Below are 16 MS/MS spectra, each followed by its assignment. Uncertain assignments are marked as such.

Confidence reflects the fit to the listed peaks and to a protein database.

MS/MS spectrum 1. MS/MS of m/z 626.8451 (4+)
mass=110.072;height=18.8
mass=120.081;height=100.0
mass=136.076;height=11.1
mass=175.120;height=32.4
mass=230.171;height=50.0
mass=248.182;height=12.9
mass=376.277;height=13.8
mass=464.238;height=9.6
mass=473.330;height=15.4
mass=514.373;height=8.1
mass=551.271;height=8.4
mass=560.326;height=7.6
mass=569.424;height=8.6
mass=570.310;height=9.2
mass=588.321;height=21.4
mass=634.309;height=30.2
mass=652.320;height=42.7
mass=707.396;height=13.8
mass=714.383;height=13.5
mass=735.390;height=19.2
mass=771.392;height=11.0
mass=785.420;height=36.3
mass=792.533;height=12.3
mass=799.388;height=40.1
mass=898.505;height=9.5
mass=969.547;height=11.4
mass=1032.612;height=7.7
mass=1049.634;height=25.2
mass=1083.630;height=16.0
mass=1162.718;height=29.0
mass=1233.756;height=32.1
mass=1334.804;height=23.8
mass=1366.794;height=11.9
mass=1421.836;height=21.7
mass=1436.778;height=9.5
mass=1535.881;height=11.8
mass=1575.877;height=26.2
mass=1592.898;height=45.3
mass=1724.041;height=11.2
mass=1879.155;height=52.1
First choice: [TMT6plex]-M[Oxidation]SSTFIGNSTAIQELFK[TMT6plex]R
Posterior probability: 99%
PTMs: a TMT 6/10/11-plex tag on the N-terminus, oxidation on M1 and a TMT 6/10/11-plex tag on K17; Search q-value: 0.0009; Taxon: Homo sapiens
Annotated peaks: [(120.081, "imm. F"), (175.120, "y1"), (230.171, "tag ion"), (464.238, "b2"), (551.271, "b3"), (588.321, "b4-CH4SO"), (634.309, "b4-H2O"), (652.320, "b4"), (735.390, "b5-CH4SO"), (771.392, "a5"), (792.533, "y4"), (799.388, "b5"), (1032.612, "y6-NH3"), (1049.634, "y6"), (1162.718, "y7"), (1233.756, "y8"), (1334.804, "y9"), (1421.836, "y10"), (1535.881, "y11"), (1575.877, "y12-NH3"), (1592.898, "y12")]

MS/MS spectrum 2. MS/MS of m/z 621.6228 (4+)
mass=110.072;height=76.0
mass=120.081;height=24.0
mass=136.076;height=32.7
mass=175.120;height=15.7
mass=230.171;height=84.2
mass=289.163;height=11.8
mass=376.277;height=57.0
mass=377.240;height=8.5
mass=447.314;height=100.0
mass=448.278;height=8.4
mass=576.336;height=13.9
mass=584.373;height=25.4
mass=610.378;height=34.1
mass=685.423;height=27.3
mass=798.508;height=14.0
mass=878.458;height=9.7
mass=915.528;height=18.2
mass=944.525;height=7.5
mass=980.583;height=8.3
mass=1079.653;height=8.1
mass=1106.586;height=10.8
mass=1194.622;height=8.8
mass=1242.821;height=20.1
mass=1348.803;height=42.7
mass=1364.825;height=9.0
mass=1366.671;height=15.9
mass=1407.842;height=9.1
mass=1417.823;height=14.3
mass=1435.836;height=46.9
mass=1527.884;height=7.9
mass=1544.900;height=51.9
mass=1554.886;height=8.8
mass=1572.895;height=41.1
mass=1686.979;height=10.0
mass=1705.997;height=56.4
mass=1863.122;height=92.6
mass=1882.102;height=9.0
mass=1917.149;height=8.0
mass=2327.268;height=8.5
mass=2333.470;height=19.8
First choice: [TMT6plex]-FAQSTNLK[TMT6plex]SHILTHAK[TMT6plex]
Posterior probability: 99%
PTMs: a TMT 6/10/11-plex tag on the N-terminus, a TMT 6/10/11-plex tag on K8 and a TMT 6/10/11-plex tag on K16; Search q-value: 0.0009; Taxon: Homo sapiens
Annotated peaks: [(110.072, "imm. H"), (120.081, "imm. F"), (230.171, "tag ion"), (376.277, "y1"), (377.240, "b1"), (447.314, "y2"), (448.278, "b2"), (576.336, "b3"), (584.373, "y3"), (685.423, "y4"), (798.508, "y5"), (878.458, "b6"), (1348.803, "b8"), (1407.842, "a9"), (1417.823, "b9-H2O"), (1435.836, "b9"), (1544.900, "a10"), (1554.886, "b10-H2O"), (1572.895, "b10"), (1882.102, "b13-H2O")]

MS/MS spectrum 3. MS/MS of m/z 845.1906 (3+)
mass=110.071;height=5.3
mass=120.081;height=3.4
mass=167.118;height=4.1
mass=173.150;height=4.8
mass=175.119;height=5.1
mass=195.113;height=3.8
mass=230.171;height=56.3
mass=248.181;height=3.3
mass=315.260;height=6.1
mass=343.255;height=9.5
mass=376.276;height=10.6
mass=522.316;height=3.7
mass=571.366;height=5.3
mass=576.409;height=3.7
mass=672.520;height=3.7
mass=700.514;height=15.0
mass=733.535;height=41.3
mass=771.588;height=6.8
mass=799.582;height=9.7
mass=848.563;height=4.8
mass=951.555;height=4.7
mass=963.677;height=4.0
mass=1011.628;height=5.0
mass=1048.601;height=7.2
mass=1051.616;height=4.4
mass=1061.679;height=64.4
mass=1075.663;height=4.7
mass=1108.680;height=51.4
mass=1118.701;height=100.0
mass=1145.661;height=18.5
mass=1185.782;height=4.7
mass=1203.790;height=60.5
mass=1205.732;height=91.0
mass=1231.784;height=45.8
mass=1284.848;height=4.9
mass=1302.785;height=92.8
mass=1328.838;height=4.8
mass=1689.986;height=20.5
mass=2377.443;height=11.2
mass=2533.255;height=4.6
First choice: [TMT6plex]-LK[TMT6plex]VFDGIPPPYDK[TMT6plex]K[TMT6plex]
Posterior probability: 99%
PTMs: a TMT 6/10/11-plex tag on the N-terminus, a TMT 6/10/11-plex tag on K2, a TMT 6/10/11-plex tag on K13 and a TMT 6/10/11-plex tag on K14; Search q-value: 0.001
Annotated peaks: [(120.081, "imm. F"), (167.118, "internal-PP-CO"), (195.113, "internal-PP"), (230.171, "tag ion"), (315.260, "a1"), (343.255, "b1"), (376.276, "y1"), (672.520, "a2"), (700.514, "b2"), (733.535, "y2"), (771.588, "a3"), (799.582, "b3"), (848.563, "y3"), (1011.628, "y4"), (1061.679, "b5"), (1108.680, "y5"), (1118.701, "b6"), (1203.790, "a7"), (1205.732, "y6"), (1231.784, "b7"), (1302.785, "y7"), (1328.838, "b8")]

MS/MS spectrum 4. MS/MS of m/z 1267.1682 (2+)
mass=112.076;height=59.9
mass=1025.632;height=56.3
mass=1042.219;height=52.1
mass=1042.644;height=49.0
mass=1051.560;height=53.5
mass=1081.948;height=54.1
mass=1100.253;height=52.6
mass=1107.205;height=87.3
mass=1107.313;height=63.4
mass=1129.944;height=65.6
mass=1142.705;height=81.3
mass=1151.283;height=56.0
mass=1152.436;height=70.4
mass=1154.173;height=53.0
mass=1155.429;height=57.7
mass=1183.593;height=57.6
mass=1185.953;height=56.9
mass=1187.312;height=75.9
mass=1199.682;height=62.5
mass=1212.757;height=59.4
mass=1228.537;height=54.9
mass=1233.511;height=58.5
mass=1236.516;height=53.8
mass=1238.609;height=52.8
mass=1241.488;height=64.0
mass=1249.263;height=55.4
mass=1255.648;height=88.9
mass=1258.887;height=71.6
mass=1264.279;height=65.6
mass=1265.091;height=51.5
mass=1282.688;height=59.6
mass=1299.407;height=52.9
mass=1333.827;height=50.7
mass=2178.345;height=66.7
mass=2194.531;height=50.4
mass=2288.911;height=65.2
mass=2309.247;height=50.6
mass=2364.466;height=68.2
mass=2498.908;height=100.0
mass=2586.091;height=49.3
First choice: [TMT6plex]-K[TMT6plex]FEDFLGSM[Oxidation]ENNRDK[TMT6plex]
Posterior probability: 60%
Annotated peaks: [(1238.609, "y8")]

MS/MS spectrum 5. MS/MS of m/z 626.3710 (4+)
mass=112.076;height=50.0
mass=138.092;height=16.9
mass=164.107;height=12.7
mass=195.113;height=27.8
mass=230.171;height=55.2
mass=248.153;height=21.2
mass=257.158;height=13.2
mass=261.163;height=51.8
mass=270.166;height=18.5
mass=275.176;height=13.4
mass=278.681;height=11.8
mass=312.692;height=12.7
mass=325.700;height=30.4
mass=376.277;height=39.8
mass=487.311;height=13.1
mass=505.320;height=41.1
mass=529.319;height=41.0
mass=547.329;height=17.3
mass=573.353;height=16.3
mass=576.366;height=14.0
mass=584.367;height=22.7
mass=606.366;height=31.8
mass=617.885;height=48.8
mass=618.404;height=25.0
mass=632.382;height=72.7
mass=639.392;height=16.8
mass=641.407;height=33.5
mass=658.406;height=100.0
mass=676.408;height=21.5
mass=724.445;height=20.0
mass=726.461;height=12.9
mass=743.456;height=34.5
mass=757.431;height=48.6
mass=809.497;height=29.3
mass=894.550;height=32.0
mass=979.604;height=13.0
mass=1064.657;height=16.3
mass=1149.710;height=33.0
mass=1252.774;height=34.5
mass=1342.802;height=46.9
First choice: [TMT6plex]-ALDIDVEK[TMT6plex]LTQAELEK[TMT6plex]
Posterior probability: 90%
PTMs: a TMT 6/10/11-plex tag on the N-terminus, a TMT 6/10/11-plex tag on K8 and a TMT 6/10/11-plex tag on K16; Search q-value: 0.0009; Taxon: Homo sapiens
Annotated peaks: [(230.171, "tag ion"), (376.277, "y1"), (487.311, "y2-H2O"), (505.320, "y2"), (529.319, "b3"), (618.404, "y3"), (757.431, "b5"), (1342.802, "b8")]

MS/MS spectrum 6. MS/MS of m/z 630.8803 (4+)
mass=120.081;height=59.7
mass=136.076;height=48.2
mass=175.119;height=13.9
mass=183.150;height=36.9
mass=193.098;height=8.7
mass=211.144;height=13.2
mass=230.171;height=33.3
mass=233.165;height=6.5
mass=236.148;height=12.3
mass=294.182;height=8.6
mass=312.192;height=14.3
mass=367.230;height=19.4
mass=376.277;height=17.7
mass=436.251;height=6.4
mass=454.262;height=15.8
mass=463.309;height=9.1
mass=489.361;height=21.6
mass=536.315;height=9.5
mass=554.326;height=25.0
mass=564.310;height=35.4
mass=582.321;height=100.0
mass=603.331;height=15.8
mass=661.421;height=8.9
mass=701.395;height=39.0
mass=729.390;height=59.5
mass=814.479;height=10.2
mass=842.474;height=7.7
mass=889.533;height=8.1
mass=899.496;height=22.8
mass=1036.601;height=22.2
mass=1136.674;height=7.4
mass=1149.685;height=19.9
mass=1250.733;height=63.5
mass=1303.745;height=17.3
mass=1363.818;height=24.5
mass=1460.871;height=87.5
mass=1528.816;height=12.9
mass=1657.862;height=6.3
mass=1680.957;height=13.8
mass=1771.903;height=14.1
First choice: [TMT6plex]-SATNLPQLK[TMT6plex]ELYQLSK[TMT6plex]
Posterior probability: 60%
Annotated peaks: [(136.076, "imm. Y"), (230.171, "tag ion"), (376.277, "y1"), (463.309, "y2"), (603.331, "b4"), (1036.601, "b8-H2O")]

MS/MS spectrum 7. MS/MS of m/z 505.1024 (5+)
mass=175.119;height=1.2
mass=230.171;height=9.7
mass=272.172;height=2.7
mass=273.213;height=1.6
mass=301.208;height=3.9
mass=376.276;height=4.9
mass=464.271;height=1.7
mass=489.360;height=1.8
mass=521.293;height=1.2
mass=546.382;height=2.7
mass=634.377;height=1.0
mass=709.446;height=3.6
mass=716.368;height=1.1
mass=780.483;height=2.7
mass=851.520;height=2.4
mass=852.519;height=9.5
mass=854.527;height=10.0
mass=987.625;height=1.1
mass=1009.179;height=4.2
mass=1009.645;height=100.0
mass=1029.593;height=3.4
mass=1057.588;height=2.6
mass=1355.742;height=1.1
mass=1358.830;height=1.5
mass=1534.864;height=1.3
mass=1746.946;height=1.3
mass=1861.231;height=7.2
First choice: [TMT6plex]-VEEEAAQK[TMT6plex]NM[Oxidation]ALK[TMT6plex]K[TMT6plex]
Posterior probability: 60%
Annotated peaks: [(230.171, "tag ion"), (376.276, "y1"), (716.368, "b4")]

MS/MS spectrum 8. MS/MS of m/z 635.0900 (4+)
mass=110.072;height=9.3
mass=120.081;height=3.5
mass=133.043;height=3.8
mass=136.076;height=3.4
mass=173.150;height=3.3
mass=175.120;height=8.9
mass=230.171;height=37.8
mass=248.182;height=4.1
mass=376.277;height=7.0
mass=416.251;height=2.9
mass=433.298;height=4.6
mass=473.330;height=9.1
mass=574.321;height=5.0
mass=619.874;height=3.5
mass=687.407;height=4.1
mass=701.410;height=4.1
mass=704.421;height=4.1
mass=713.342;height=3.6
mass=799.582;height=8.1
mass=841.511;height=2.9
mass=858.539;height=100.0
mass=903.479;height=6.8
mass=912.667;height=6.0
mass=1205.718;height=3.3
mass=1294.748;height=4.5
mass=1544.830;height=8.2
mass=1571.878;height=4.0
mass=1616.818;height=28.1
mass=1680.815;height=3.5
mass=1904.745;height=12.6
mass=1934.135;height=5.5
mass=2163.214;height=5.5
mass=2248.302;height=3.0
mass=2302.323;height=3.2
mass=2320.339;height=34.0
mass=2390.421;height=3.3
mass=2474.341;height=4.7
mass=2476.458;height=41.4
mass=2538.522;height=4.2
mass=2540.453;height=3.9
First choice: [TMT6plex]-WGTLTDC[Carbamidomethyl]VVM[Oxidation]RDPQTK[TMT6plex]R
Posterior probability: 90%
PTMs: a TMT 6/10/11-plex tag on the N-terminus, carbamidomethylation on C7, oxidation on M10 and a TMT 6/10/11-plex tag on K16; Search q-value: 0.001; Taxon: Homo sapiens
Annotated peaks: [(133.043, "imm. C(cam)"), (175.120, "y1"), (230.171, "tag ion"), (416.251, "b1"), (574.321, "b3"), (687.407, "b4"), (841.511, "y5-NH3"), (858.539, "y5"), (903.479, "b6")]

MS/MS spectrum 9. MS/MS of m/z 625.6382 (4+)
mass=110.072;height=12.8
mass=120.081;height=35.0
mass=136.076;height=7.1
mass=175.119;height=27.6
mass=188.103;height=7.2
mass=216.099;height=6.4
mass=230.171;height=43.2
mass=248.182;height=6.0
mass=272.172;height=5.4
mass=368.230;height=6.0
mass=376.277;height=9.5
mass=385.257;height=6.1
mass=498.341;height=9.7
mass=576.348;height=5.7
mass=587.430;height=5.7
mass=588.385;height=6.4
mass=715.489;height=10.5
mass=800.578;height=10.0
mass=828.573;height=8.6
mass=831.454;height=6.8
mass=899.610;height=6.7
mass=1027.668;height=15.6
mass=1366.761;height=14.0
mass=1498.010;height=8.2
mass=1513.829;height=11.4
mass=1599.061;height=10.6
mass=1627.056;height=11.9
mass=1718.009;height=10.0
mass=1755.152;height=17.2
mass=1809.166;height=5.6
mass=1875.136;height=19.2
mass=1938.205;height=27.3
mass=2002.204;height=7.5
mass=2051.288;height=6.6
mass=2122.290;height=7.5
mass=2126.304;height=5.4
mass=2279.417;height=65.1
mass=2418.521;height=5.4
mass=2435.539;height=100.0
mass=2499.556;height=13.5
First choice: [TMT6plex]-K[TMT6plex]QLAQIK[TMT6plex]EM[Oxidation]VELPLR
Posterior probability: 99%
PTMs: a TMT 6/10/11-plex tag on the N-terminus, a TMT 6/10/11-plex tag on K1, a TMT 6/10/11-plex tag on K7 and oxidation on M9; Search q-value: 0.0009; Taxon: Homo sapiens
Annotated peaks: [(175.119, "y1"), (230.171, "tag ion"), (368.230, "y3-NH3"), (385.257, "y3"), (498.341, "y4"), (587.430, "b1"), (715.489, "b2"), (800.578, "a3"), (828.573, "b3"), (899.610, "b4"), (1027.668, "b5"), (1498.010, "b7"), (1599.061, "a8"), (1627.056, "b8"), (1809.166, "b10-CH4SO"), (1938.205, "b11-CH4SO"), (2002.204, "b11"), (2051.288, "b12-CH4SO")]

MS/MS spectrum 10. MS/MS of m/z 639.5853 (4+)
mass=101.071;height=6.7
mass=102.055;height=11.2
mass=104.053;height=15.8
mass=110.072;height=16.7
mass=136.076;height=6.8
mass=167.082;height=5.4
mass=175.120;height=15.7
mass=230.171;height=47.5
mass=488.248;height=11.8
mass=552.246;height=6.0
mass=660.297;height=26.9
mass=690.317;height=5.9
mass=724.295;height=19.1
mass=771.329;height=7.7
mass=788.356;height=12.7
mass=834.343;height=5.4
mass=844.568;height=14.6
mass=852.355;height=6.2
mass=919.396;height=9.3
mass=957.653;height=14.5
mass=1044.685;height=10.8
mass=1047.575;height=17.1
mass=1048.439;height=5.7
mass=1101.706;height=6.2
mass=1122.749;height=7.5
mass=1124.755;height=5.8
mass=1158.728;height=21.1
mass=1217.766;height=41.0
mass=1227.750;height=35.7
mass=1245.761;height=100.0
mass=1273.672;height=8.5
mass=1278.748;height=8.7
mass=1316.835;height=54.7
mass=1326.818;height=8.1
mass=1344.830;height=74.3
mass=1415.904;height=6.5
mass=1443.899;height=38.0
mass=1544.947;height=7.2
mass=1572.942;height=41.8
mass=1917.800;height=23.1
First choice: [Acetyl]-SK[TMT6plex]K[TMT6plex]ISGGSVVEMQGDEM[Oxidation]TR
Posterior probability: 99%
PTMs: acetylation on the N-terminus, a TMT 6/10/11-plex tag on K2, a TMT 6/10/11-plex tag on K3 and oxidation on M17; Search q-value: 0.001; Taxon: Homo sapiens
Annotated peaks: [(101.071, "imm. Q"), (102.055, "a1"), (104.053, "imm. M"), (175.120, "y1"), (230.171, "tag ion"), (488.248, "y4-CH4SO"), (552.246, "y4"), (660.297, "y6-CH4SO"), (724.295, "y6"), (788.356, "y7-CH4SO"), (834.343, "y7-H2O"), (844.568, "b3"), (852.355, "y7"), (919.396, "y8-CH4SO"), (957.653, "b4"), (1044.685, "b5"), (1048.439, "y9-CH4SO"), (1101.706, "b6"), (1158.728, "b7"), (1217.766, "a8"), (1227.750, "b8-H2O"), (1245.761, "b8"), (1316.835, "a9"), (1326.818, "b9-H2O"), (1344.830, "b9"), (1415.904, "a10"), (1443.899, "b10"), (1544.947, "a11"), (1572.942, "b11")]

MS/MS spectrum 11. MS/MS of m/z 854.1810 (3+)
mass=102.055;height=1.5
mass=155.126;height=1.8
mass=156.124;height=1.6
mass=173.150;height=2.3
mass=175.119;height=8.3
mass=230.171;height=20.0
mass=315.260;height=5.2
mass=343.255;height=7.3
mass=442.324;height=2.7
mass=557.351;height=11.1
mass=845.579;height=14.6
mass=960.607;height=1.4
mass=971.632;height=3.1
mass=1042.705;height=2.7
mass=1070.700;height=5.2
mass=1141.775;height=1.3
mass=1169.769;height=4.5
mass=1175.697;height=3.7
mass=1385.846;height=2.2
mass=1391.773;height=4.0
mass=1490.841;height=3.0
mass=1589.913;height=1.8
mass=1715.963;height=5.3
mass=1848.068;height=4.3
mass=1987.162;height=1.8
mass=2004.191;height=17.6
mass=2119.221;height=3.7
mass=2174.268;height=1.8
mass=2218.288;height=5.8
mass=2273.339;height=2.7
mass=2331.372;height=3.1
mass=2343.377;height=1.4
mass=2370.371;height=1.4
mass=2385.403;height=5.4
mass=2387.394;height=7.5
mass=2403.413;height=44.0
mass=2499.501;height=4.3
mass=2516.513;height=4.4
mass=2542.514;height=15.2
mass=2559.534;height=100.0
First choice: [TMT6plex]-IVDGK[TMT6plex]VVSETNDTK[TMT6plex]VLR
Posterior probability: 99%
PTMs: a TMT 6/10/11-plex tag on the N-terminus, a TMT 6/10/11-plex tag on K5 and a TMT 6/10/11-plex tag on K14; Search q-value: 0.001; Taxon: Homo sapiens
Annotated peaks: [(102.055, "imm. E"), (175.119, "y1"), (230.171, "tag ion"), (315.260, "a1"), (343.255, "b1"), (442.324, "b2"), (557.351, "b3"), (845.579, "y5"), (960.607, "y6"), (971.632, "b5"), (1042.705, "a6"), (1070.700, "b6"), (1141.775, "a7"), (1169.769, "b7"), (1175.697, "y8"), (1385.846, "b9"), (1391.773, "y10"), (1490.841, "y11"), (1589.913, "y12"), (1715.963, "b12"), (1987.162, "y14-NH3"), (2004.191, "y14"), (2119.221, "y15"), (2174.268, "b14"), (2218.288, "y16"), (2273.339, "b15")]

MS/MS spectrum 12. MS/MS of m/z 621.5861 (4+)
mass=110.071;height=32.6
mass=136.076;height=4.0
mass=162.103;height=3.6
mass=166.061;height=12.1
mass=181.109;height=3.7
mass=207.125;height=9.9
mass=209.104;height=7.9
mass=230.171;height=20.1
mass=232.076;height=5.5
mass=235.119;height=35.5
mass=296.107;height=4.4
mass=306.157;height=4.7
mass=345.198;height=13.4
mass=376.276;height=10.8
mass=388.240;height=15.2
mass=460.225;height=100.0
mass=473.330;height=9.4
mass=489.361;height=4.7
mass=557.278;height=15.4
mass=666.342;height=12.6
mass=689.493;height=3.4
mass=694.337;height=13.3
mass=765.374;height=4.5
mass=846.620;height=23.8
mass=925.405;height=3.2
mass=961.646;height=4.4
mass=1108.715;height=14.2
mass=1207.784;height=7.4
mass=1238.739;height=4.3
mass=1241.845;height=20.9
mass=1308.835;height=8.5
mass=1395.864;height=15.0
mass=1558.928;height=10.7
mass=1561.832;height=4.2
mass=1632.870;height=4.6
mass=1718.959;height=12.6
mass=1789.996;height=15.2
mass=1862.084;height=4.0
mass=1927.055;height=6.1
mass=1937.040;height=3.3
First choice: [TMT6plex]-DDPHAC[Carbamidomethyl]YSTVFDK[TMT6plex]LK[TMT6plex]
Posterior probability: 99%
PTMs: a TMT 6/10/11-plex tag on the N-terminus, carbamidomethylation on C6, a TMT 6/10/11-plex tag on K13 and a TMT 6/10/11-plex tag on K15; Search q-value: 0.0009; Taxon: Bos taurus
Annotated peaks: [(110.071, "imm. H"), (136.076, "imm. Y"), (181.109, "internal-HA-CO"), (207.125, "internal-PH-CO"), (209.104, "internal-HA"), (230.171, "tag ion"), (232.076, "internal-AC[Carbamidomethyl]"), (235.119, "internal-PH"), (306.157, "internal-PHA"), (345.198, "b1"), (376.276, "y1"), (460.225, "b2"), (489.361, "y2"), (557.278, "b3"), (666.342, "a4"), (694.337, "b4"), (765.374, "b5"), (846.620, "y3"), (925.405, "b6"), (961.646, "y4"), (1108.715, "y5"), (1207.784, "y6"), (1308.835, "y7"), (1395.864, "y8"), (1558.928, "y9"), (1718.959, "y10"), (1789.996, "y11"), (1927.055, "y12")]

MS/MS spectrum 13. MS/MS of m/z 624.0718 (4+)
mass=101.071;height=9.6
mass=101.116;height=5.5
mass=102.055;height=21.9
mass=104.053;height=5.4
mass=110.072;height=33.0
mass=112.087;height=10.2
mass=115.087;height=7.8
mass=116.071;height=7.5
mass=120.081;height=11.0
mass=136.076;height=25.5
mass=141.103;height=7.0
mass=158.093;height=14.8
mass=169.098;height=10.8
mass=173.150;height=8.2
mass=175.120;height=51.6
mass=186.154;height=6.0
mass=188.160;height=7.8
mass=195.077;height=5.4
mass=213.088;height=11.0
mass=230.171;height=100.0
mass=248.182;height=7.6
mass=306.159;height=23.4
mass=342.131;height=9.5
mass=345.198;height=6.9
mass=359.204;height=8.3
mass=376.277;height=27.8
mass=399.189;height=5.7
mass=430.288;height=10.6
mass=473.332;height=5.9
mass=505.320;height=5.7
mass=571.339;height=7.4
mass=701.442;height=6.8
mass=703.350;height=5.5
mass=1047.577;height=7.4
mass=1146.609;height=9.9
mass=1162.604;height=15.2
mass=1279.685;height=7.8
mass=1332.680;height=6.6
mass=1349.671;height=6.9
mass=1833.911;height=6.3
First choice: [TMT6plex]-DK[TMT6plex]TEDDADREAQLLEMR
Posterior probability: 90%
PTMs: a TMT 6/10/11-plex tag on the N-terminus and a TMT 6/10/11-plex tag on K2; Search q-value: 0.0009; Taxon: Homo sapiens
Annotated peaks: [(101.071, "imm. Q"), (102.055, "imm. E"), (104.053, "imm. M"), (112.087, "imm. R-NH3"), (158.093, "y1-NH3"), (175.120, "y1"), (230.171, "tag ion"), (306.159, "y2"), (345.198, "b1"), (1047.577, "b5"), (1162.604, "b6")]

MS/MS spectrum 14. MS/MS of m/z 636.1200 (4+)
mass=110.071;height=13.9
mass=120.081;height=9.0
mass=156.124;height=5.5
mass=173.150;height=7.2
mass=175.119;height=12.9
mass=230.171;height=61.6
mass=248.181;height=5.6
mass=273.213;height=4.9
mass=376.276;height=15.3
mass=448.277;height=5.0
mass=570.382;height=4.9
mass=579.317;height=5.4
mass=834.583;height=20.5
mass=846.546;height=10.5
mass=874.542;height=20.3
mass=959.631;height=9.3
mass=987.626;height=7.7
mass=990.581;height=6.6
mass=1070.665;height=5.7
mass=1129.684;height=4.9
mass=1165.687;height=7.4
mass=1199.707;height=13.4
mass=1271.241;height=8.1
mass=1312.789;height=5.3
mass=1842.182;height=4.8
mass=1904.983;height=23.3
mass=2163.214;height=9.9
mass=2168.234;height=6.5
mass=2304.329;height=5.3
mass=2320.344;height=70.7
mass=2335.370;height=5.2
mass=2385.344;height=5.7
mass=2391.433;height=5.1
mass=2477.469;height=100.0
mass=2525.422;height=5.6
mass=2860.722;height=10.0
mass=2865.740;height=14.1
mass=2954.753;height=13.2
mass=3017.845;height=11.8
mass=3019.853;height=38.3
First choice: [TMT6plex]-SK[TMT6plex]AELM[Oxidation]EISEDK[TMT6plex]TK[TMT6plex]
Posterior probability: 90%
PTMs: a TMT 6/10/11-plex tag on the N-terminus, a TMT 6/10/11-plex tag on K2, oxidation on M6, a TMT 6/10/11-plex tag on K12 and a TMT 6/10/11-plex tag on K14; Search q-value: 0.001; Taxon: Homo sapiens
Annotated peaks: [(230.171, "tag ion"), (376.276, "y1"), (834.583, "y3"), (846.546, "a4"), (874.542, "b4"), (959.631, "a5"), (987.626, "b5"), (1070.665, "b6-CH4SO"), (1165.687, "y6"), (1199.707, "b7-CH4SO"), (1271.241, "parent 2+"), (1312.789, "b8-CH4SO")]

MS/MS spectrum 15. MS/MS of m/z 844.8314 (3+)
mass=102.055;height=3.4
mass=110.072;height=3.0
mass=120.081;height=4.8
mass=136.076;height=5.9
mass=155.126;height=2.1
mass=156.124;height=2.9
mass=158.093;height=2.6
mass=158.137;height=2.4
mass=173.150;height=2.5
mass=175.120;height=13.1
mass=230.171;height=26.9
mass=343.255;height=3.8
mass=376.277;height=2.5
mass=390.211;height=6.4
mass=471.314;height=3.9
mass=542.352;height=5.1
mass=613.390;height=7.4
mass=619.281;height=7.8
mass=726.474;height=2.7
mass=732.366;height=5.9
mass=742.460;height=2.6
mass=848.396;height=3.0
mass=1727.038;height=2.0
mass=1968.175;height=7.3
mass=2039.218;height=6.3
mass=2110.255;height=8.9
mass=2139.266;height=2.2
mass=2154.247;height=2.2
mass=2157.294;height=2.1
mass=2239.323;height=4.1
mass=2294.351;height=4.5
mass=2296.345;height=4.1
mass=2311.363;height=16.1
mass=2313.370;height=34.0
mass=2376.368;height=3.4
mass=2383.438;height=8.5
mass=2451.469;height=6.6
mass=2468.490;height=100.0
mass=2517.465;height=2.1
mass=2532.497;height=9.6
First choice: [TMT6plex]-M[Oxidation]QLAK[TMT6plex]K[TMT6plex]EEELQAALAR
Posterior probability: 60%
Annotated peaks: [(102.055, "imm. E"), (158.093, "y1-NH3"), (175.120, "y1"), (230.171, "tag ion"), (742.460, "y7"), (1727.038, "b9-CH4SO"), (1968.175, "b11-CH4SO"), (2039.218, "b12-CH4SO"), (2110.255, "b13-CH4SO"), (2139.266, "y15-NH3")]

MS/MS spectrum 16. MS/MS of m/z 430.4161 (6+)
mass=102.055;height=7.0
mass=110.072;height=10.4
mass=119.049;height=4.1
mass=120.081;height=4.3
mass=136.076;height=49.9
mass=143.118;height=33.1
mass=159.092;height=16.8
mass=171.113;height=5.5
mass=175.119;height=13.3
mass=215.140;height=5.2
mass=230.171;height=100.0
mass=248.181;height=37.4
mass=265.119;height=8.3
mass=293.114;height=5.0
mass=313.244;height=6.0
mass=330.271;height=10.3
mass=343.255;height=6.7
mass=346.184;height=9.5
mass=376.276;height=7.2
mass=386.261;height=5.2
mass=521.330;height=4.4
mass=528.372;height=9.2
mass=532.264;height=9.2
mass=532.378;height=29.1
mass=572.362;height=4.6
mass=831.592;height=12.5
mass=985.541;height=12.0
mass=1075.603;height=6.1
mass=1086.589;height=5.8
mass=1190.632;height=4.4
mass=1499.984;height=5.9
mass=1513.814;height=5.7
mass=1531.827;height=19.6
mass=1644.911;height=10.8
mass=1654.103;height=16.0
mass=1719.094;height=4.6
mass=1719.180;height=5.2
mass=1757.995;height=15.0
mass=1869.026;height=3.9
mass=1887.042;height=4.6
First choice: [TMT6plex]-GLK[TMT6plex]YELISETGGSHDK[TMT6plex]R
Posterior probability: 90%
PTMs: a TMT 6/10/11-plex tag on the N-terminus, a TMT 6/10/11-plex tag on K3 and a TMT 6/10/11-plex tag on K16; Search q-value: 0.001
Annotated peaks: [(102.055, "imm. E"), (110.072, "imm. H"), (136.076, "imm. Y"), (175.119, "y1"), (230.171, "tag ion"), (532.378, "y2"), (985.541, "y7"), (1086.589, "y8")]

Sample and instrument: The sample was sourced from Homo sapiens. Cleavage enzyme: trypsin. For these measurements the instrument was Q Exactive HF-X. Fragments with a clear isotope pattern were recalculated as singly charged ions.